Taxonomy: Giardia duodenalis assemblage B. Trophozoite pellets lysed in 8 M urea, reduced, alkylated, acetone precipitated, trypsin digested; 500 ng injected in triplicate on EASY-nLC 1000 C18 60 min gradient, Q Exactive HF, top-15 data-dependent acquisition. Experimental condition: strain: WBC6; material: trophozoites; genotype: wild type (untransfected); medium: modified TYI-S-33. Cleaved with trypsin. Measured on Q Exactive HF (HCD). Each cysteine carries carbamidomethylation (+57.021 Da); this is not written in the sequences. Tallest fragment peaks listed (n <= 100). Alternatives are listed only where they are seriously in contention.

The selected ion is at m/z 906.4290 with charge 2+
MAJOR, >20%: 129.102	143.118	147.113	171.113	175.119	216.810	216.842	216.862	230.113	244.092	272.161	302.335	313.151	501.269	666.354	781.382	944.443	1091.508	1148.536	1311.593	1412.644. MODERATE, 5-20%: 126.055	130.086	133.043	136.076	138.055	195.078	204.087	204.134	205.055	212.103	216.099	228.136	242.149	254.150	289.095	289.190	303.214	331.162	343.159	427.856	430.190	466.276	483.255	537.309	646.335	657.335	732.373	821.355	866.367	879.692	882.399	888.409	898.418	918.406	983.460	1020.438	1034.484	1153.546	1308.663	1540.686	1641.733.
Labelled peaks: y1 +K = 147.113, y2 +R = 303.214, y3 +Y = 466.276, y4 +A = 537.309, y5 +E = 666.354, y6 +D = 781.382, y7 +Y = 944.443, y8 +F = 1091.508, y9 +G = 1148.536, y10 +Y = 1311.593, y11 +T = 1412.644, y12 +Q = 1540.686, y13 +T = 1641.733, b2 +AV = 171.113, b3 +T = 272.161, b5 +QT = 501.269, y1-H2O = 129.102, y1-NH3 = 130.086, b3-H2O = 254.150, b5-H2O = 483.255, a2 = 143.118, int. TQ-H2O = 212.103, int. TQ = 230.113, int. TQT-H2O = 313.151, int. TQT = 331.162, imm Y = 136.076
What it could be:
* AVTQTYGFYDEAYRK, very likely
Modified residues: none | Chemical formula: C83H118N20O26 | Matched intensity: 64% | Bonds covered: 13 of 14 | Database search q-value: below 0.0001 | Species: Giardia duodenalis